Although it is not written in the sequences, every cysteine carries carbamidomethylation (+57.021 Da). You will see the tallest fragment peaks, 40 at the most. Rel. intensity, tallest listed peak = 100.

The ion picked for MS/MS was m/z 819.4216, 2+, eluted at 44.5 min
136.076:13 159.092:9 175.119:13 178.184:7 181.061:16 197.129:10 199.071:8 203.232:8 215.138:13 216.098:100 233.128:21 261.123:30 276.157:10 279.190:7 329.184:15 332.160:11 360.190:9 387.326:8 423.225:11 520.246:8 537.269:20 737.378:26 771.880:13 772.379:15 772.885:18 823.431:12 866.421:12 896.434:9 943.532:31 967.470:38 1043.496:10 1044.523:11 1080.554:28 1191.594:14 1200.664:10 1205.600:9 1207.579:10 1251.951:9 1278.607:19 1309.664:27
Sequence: SQITQLTESLNFEK
Conf.: 0.99
Monoisotopic mass: 1636.8308 Da
Mass error: -1.3 ppm
Intensity explained: 51%
Cleavages seen: 9 of 13
Taxon: Saccharomyces cerevisiae
Measured neutral mass: 1636.829 Da
Peak identities: y2 at 276.157; y3 at 423.225; y4 at 537.269; y6 at 737.378; y7 at 866.421; y8 at 967.470; y9 at 1080.554; y11 at 1309.664; b2 at 216.098; b3 at 329.184; y4-NH3 at 520.246; y10-NH3 at 1191.594; b2-NH3 at 199.071; internal IT-H2O at 197.129; internal IT at 215.138

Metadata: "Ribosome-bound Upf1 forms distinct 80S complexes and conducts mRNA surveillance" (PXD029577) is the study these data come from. Species of origin: Saccharomyces cerevisiae. Digestion was done with trypsin.